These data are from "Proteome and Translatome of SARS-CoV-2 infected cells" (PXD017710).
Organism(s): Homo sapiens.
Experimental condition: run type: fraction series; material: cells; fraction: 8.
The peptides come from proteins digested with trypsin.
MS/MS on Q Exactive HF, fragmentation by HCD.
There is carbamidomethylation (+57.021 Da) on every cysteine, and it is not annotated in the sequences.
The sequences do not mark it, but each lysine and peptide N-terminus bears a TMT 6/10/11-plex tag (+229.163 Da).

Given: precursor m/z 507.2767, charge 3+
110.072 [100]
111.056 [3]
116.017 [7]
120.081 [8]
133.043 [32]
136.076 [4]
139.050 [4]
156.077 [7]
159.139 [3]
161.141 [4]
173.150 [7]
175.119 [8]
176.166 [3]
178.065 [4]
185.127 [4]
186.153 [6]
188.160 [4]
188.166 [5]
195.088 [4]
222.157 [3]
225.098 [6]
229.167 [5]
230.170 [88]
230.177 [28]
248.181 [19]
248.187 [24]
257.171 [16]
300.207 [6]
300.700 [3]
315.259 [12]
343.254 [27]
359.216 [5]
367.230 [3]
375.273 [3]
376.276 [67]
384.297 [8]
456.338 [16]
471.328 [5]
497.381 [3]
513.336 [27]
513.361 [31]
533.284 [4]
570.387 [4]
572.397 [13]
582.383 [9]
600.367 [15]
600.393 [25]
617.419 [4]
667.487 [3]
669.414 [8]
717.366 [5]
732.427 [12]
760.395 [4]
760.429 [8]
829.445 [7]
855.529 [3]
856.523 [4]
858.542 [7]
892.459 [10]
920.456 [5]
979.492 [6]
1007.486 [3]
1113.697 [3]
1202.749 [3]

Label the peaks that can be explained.
110.07	immonium H
133.04	immonium C(cam)
225.10	int SH
230.17	tag ion
257.17	y2(2+)
315.26	a1
343.25	b1
376.28	y1
456.34	b2
513.34	y2
513.36	b3
572.40	a4
582.38	b4-H2O
600.37	y3
600.39	b4
732.43	a5
760.40	y4
760.43	b5
892.46	a6
920.46	b6
979.49	a7
1007.49	b7

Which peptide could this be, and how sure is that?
{"LLGSCCSHK": "99%"}